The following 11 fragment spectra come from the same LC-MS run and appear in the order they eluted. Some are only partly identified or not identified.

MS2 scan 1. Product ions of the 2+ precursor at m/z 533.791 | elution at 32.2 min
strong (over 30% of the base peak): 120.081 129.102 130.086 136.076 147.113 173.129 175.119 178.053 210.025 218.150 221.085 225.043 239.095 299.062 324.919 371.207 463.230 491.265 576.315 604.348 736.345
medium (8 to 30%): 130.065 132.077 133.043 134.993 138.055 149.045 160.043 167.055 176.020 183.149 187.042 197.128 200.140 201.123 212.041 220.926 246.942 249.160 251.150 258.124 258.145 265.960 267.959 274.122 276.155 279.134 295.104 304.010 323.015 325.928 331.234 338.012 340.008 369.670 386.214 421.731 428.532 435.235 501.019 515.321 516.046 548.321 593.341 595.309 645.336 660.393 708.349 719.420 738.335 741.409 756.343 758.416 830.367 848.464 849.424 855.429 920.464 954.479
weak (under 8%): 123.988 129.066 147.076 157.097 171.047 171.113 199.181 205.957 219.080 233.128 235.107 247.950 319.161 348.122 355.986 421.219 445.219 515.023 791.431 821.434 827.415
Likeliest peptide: E(-18.01)LTHLC(+57.02)LAK
Probability correct: 80%
Other candidates: ELT(-18.01)HLC(+57.02)LAK (prob. 5%); something else (prob. 15%)
Localization is not certain.
Fragment assignments, assuming the first: 129.102 -> y1-H2O+; 130.086 -> y1-NH3+; 133.043 -> immonium C(cam); 147.113 -> y1+; 197.128 -> a2+; 200.140 -> y2-H2O+; 201.123 -> y2-NH3+; 218.150 -> y2+; 331.234 -> y3+; 371.207 -> y6++; 421.731 -> y7++; 435.235 -> a4+; 445.219 -> b4-H2O+; 463.230 -> b4+; 491.265 -> y4+; 548.321 -> a5+; 576.315 -> b5+; 604.348 -> y5+; 708.349 -> a6+; 736.345 -> b6+; 741.409 -> y6+; 821.434 -> a7+; 849.424 -> b7+; 920.464 -> b8+

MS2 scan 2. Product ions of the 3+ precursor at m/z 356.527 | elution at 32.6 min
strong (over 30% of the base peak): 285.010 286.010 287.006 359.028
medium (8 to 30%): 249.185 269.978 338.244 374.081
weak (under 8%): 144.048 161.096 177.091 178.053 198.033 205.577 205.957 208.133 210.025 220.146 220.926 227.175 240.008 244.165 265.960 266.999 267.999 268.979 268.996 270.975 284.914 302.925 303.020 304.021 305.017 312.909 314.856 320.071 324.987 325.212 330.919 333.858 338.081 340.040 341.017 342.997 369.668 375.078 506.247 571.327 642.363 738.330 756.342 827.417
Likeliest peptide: unknown

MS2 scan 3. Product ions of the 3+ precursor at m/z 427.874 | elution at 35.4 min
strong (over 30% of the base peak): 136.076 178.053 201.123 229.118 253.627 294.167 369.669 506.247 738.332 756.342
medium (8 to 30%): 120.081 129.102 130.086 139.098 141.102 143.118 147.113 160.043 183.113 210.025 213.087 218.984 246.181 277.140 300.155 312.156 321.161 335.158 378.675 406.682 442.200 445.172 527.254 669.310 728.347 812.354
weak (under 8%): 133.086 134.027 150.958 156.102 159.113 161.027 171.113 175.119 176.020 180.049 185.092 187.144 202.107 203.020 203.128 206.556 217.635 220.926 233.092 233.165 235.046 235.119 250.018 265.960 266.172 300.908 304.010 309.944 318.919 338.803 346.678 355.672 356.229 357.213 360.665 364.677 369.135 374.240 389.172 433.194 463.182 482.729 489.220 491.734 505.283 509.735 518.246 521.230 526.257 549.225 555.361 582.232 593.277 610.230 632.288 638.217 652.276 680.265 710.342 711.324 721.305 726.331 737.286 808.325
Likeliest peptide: DLAVAGPEMQVK + an aluminium ion in place of three protons (+23.958 Da) (site open)
Probability correct: 90%
Fragment assignments: 129.102 -> y1-H2O+; 130.086 -> y1-NH3+; 147.113 -> y1+; 201.123 -> a2+; 229.118 -> b2+; 246.181 -> y2+; 300.155 -> b3+; 356.229 -> y3-H2O+; 357.213 -> y3-NH3+; 374.240 -> y3+; 406.682 -> y7++; 433.194 -> y8-H2O++; 442.200 -> y8++; 482.729 -> y9-H2O++; 491.734 -> y9++; 505.283 -> y4+; 518.246 -> y10-H2O++; 527.254 -> y10++; 812.354 -> y7+

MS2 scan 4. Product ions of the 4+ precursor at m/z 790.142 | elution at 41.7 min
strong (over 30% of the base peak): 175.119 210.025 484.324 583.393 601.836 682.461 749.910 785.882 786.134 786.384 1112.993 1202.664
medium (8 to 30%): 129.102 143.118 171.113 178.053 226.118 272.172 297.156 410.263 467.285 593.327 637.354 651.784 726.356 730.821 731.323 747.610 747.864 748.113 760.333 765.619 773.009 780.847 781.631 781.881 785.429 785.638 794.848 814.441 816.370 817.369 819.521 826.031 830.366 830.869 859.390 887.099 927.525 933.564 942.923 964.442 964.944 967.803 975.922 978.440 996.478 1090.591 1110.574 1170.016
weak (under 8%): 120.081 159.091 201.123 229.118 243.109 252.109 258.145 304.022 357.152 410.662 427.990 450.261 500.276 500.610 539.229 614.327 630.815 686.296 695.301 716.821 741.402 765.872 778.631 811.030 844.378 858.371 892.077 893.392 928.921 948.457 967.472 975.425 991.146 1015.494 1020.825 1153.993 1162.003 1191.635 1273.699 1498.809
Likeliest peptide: VASGPSPGEGISPQSAQAPQAPGDNHVVPVLR with a calcium ion in place of two protons (+37.947 Da) (unlocalised)
Probability correct: 40%
Other candidates: something else (prob. 60%)
Fragment assignments: 143.118 -> a2+; 171.113 -> b2+; 175.119 -> y1+; 201.123 -> IS internal; 226.118 -> PQ internal; 252.109 -> NH internal; 258.145 -> b3+; 297.156 -> b4-H2O+; 410.263 -> y7++; 467.285 -> y8++; 484.324 -> y4+; 500.276 -> y14+++; 500.610 -> y14+++ M+1; 583.393 -> y5+; 593.327 -> y11-NH3++; 601.836 -> y11++; 637.354 -> y12++; 682.461 -> y6+; 741.402 -> y14-NH3++; 747.610 -> y30++++; 747.864 -> y30++++ M+1; 748.113 -> y30++++ M+2; 749.910 -> y14++; 785.429 -> y15++; 785.638 -> precursor-H2O++++; 785.882 -> precursor-NH3++++; 786.134 -> precursor-NH3++++ M+1; 786.384 -> precursor-NH3++++ M+2; 819.521 -> y7+; 887.099 -> y26+++; 933.564 -> y8+; 948.457 -> y28+++; 967.472 -> y29+++; 967.803 -> y29+++ M+1; 996.478 -> y30+++; 1202.664 -> y11+; 1273.699 -> y12+; 1498.809 -> y14+

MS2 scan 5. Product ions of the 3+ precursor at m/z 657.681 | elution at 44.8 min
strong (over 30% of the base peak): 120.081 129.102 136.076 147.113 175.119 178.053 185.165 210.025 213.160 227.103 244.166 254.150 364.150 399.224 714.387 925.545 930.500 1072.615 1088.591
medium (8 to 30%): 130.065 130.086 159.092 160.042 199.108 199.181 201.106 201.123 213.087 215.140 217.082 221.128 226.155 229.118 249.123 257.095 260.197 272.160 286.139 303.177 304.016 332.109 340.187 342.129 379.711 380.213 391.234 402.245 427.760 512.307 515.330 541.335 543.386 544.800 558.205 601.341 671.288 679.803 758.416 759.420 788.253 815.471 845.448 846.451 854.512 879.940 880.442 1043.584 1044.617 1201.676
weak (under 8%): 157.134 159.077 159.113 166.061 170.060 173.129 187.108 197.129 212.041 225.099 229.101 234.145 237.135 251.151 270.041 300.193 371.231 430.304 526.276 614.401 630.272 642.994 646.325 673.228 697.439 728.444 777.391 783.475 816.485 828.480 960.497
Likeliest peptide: IVSEDPELPYMRPPLSK
Probability correct: 99%
Share of listed intensity explained: 29% | Backbone bonds with an ion: 10 of 16 | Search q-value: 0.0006 | Order not shown by the fragments: I1-V2, E4-D5, P6-E7, P9-Y10, P13-L15
Fragment assignments: 129.102 -> y1-H2O+; 130.086 -> y1-NH3+; 136.076 -> immonium Y; 147.113 -> y1+; 185.165 -> a2+; 213.160 -> b2+; 234.145 -> y2+; 300.193 -> b3+; 332.109 -> SED internal; 340.187 -> PEL internal; 342.129 -> EDP internal; 541.335 -> y5+; 544.800 -> y9++; 601.341 -> y10++; 697.439 -> y6+; 714.387 -> y12++; 828.480 -> y7+; 879.940 -> y15++; 880.442 -> y15++ M+1; 1088.591 -> y9+; 1201.676 -> y10+

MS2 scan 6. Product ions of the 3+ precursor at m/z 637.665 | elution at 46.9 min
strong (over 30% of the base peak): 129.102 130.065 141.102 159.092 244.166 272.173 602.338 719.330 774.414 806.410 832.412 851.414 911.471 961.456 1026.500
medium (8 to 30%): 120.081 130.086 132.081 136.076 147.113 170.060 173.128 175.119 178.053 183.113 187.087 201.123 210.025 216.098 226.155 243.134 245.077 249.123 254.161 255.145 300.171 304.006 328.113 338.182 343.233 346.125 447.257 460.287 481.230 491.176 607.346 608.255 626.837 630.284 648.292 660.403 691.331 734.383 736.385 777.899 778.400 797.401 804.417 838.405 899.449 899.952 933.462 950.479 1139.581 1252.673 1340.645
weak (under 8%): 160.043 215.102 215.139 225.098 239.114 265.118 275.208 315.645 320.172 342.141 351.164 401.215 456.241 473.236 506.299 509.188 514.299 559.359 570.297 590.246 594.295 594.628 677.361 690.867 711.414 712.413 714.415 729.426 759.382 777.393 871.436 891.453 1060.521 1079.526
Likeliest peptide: IWGSSQLIDHPYLEPR
Probability correct: 99%
Share of listed intensity explained: 34% | Backbone bonds with an ion: 15 of 15 | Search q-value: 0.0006 | Order not shown by the fragments: none
Fragment assignments: 136.076 -> immonium Y; 159.092 -> immonium W; 175.119 -> y1+; 254.161 -> y2-H2O+; 255.145 -> y2-NH3+; 272.173 -> y2+; 300.171 -> b2+; 401.215 -> y3+; 456.241 -> y7++; 514.299 -> y4+; 570.297 -> y9++; 626.837 -> y10++; 677.361 -> y5+; 690.867 -> y11++; 734.383 -> y12++; 774.414 -> y6+; 777.899 -> y13++; 778.400 -> y13++ M+1; 797.401 -> y14-H2O++; 806.410 -> y14++; 899.449 -> y15++; 899.952 -> y15++ M+1; 911.471 -> y7+; 1026.500 -> y8+; 1139.581 -> y9+; 1252.673 -> y10+

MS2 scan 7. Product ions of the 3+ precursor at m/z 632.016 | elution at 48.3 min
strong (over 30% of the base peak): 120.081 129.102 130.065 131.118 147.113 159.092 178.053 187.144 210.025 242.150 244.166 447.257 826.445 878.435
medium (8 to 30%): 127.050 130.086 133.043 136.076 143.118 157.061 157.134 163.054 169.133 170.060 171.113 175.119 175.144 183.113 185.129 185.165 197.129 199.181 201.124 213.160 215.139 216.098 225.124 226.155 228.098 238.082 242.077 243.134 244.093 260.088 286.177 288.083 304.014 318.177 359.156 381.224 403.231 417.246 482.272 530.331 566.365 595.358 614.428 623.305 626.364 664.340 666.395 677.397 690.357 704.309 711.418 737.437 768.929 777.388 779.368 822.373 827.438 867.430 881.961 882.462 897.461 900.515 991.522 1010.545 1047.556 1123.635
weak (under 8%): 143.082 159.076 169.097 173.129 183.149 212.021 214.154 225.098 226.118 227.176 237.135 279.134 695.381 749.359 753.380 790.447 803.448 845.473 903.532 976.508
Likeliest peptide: LQDDGIKLLC(+57.02)AALTHPK isolated at M+1
Probability correct: 99%
Share of listed intensity explained: 33% | Backbone bonds with an ion: 14 of 16 | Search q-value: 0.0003 | Order not shown by the fragments: L1-Q2, G5-I6
Fragment assignments: 129.102 -> y1-H2O+; 130.086 -> y1-NH3+; 133.043 -> immonium C(cam); 147.113 -> y1+; 214.154 -> a2+; 225.124 -> b2-NH3+; 226.155 -> y2-H2O+; 242.150 -> b2+; 244.166 -> y2+; 286.177 -> ALT internal; 288.083 -> DDG internal; 381.224 -> y3+; 482.272 -> y4+; 595.358 -> y5+; 626.364 -> y11++; 666.395 -> y6+; 711.418 -> y13++; 737.437 -> y7+; 753.380 -> b7-NH3+; 768.929 -> y14++; 826.445 -> y15++; 881.961 -> y16-NH3++; 882.462 -> y16-NH3++ M+1; 897.461 -> y8+; 1010.545 -> y9+; 1123.635 -> y10+

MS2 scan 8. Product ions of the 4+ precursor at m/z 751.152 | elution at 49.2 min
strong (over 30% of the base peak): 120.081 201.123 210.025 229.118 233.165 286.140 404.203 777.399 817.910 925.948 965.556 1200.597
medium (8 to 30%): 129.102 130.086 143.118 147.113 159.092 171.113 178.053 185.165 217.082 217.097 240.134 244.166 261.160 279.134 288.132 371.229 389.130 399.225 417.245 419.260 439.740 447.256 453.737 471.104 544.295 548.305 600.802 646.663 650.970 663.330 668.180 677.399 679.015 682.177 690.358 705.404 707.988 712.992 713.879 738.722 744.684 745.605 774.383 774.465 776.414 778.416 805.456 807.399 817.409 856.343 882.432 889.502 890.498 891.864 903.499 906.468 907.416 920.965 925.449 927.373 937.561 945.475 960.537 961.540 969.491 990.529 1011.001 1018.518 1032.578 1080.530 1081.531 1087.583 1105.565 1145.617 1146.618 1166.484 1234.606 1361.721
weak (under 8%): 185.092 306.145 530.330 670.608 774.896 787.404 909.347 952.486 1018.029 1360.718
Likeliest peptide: FIPRPPSVAPPPMVAEIPSAGTGPGSKGER isolated at M+2
Probability correct: 60%
Other candidates: something else (prob. 40%)
Fragment assignments: 120.081 -> immonium F; 233.165 -> a2+; 261.160 -> b2+; 600.802 -> y13++; 646.663 -> y20+++; 679.015 -> y21+++; 713.879 -> y29++++; 787.404 -> y8+; 920.965 -> y19++; 937.561 -> a9+; 945.475 -> y10+; 965.556 -> b9+; 969.491 -> y20++; 1200.597 -> y13+

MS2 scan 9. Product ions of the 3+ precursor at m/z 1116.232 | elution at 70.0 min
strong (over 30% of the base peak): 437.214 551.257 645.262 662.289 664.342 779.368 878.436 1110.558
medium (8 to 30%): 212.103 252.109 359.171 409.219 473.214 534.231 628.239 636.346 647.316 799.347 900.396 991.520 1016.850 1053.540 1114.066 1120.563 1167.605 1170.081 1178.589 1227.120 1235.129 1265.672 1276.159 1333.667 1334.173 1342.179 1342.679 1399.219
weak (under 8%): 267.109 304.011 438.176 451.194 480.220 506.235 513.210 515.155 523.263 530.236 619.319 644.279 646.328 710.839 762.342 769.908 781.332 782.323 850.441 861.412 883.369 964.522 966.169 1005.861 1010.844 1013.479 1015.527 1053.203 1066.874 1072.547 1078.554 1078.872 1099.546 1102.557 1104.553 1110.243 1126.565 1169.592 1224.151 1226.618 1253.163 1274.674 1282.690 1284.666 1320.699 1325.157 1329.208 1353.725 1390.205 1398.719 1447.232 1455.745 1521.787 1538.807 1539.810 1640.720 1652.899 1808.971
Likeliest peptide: not identified

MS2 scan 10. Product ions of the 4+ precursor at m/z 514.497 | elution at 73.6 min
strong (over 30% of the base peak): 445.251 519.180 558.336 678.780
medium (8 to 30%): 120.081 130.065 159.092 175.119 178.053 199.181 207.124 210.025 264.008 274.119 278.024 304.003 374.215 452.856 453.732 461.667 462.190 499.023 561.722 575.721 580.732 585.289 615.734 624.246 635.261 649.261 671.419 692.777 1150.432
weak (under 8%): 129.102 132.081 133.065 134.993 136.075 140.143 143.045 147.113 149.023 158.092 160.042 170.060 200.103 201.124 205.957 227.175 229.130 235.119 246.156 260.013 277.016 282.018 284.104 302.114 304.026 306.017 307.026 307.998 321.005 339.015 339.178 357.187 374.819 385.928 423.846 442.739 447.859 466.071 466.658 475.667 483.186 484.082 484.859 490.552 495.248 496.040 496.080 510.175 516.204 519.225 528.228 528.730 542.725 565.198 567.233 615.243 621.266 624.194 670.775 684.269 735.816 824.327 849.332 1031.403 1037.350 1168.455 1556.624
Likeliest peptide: DWPELQDDIPHILAQAR + a calcium ion in place of two protons (+37.947 Da) (site open)
Probability correct: 90%
Fragment assignments: 158.092 -> y1-NH3+; 159.092 -> immonium W; 175.119 -> y1+; 229.130 -> y2-NH3+; 246.156 -> y2+; 274.119 -> a2+; 284.104 -> b2-H2O+; 302.114 -> b2+; 357.187 -> y3-NH3+; 374.215 -> y3+; 445.251 -> y4+; 558.336 -> y5+; 585.289 -> y15+++; 671.419 -> y6+; 684.269 -> b11-NH3++; 692.777 -> b11++; 1037.350 -> b8+; 1150.432 -> b9+

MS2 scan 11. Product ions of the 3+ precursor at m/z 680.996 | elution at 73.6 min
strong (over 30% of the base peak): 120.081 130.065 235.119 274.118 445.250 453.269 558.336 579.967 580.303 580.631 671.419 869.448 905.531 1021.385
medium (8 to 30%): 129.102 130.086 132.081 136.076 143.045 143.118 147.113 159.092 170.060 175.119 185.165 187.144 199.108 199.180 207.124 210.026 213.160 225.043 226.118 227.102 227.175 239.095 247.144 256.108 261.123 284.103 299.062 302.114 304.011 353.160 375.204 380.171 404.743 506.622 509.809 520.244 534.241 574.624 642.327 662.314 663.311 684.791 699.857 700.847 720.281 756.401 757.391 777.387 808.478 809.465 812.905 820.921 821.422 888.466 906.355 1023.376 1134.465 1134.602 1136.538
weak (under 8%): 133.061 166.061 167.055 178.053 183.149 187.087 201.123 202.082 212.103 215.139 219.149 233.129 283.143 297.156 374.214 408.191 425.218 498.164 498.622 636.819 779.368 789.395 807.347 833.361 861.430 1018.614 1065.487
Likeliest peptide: DWPELQDDIPHILAQAR and an aluminium ion in place of three protons (+23.958 Da), position not fixed by the fragments
Probability correct: 90%
Fragment assignments: 159.092 -> immonium W; 175.119 -> y1+; 274.118 -> a2+; 284.103 -> b2-H2O+; 302.114 -> b2+; 374.214 -> y3+; 404.743 -> y7++; 445.250 -> y4+; 453.269 -> y8++; 509.809 -> y9++; 558.336 -> y5+; 580.631 -> y15+++; 636.819 -> y11++; 671.419 -> y6+; 700.847 -> y12++; 757.391 -> y13++; 808.478 -> y7+; 812.905 -> y14-H2O++; 861.430 -> y15-H2O++; 905.531 -> y8+; 1018.614 -> y9+

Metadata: In terms of species, the sample is from Homo sapiens. Single-cell label-free proteomics compared human oocytes at the germinal vesicle (immature) stage with metaphase II oocytes matured in vitro or in vivo, to describe protein changes during maturation and heterogeneity of in vitro matured oocytes. Several oocytes were often taken from the same donor. Recorded for this sample: material: oocyte (single cell); time: germinal vesicle stage; treatment: none (immature). The peptides come from proteins digested with trypsin. Measured on Q Exactive HF (HCD).